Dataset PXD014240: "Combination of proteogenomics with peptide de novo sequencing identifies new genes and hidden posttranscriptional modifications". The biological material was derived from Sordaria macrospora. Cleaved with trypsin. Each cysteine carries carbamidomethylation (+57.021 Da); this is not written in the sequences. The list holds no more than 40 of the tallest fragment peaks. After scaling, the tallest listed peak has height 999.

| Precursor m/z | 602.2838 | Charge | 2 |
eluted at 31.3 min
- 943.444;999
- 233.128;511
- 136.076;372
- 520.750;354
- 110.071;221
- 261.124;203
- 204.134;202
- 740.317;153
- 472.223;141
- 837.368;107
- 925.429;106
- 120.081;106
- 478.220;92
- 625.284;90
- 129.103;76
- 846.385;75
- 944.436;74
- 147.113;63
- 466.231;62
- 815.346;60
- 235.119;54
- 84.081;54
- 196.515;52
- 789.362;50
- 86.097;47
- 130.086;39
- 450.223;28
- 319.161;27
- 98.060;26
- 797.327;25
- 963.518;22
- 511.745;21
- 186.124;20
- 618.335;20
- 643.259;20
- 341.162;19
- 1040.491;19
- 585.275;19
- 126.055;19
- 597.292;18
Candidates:
1. YPPGWHFDGK [99%]
Chemical formula: C59H74N14O14
Theoretical neutral mass: 1202.5509 Da
Backbone bonds with an ion: 8 of 9
Protein's organism: Sordaria macrospora
Precursor neutral mass: 1202.553 Da
Residues the ladder does not order: W5-H6
Peak annotations:
- 147.113: y1
- 204.134: y2
- 319.161: y3
- 466.231: y4
- 789.362: y6
- 846.385: y7
- 943.444: y8
- 472.223: y8++
- 1040.491: y9
- 520.750: y9++
- 261.124: b2
- 129.103: y1-H2O
- 130.086: y1-NH3
- 186.124: y2-H2O
- 585.275: y5-H2O
- 925.429: y8-H2O
- 511.745: y9-H2O++
- 233.128: a2
- 341.162: int PGW
- 478.220: int PGWH
- 625.284: int PGWHF
- 740.317: int PGWHFD
- 84.081: imm K-NH3
- 110.071: imm H
- 120.081: imm F
- 136.076: imm Y